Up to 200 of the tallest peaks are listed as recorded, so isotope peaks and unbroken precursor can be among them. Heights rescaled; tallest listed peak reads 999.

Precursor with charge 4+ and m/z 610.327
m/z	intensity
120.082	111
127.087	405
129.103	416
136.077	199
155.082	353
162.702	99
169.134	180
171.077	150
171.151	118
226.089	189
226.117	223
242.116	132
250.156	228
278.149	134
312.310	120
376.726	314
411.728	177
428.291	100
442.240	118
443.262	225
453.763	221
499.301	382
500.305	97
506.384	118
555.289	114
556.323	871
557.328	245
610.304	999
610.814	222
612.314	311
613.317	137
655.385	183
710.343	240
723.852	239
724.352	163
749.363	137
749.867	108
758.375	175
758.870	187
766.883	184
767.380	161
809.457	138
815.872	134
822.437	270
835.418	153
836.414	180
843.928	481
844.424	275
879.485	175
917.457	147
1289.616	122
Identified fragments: -
Likeliest peptide: no peptide assigned

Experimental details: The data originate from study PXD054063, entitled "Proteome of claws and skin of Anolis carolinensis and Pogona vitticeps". Species listed for the study: Anolis carolinensis and Pogona vitticeps. The study tests whether genes linked to claws (hair keratin homologs and epidermal differentiation complex genes EDYM1 and EDCCs) are expressed as proteins in lizard claws. Claws or claw-bearing toes and skin of the green anole and bearded dragon were compared by shotgun proteomics. Sample details: material: back skin. Peptides were generated by digestion with trypsin. The peptide ions were fragmented by HCD; the mass spectrometer was Orbitrap Exploris 480.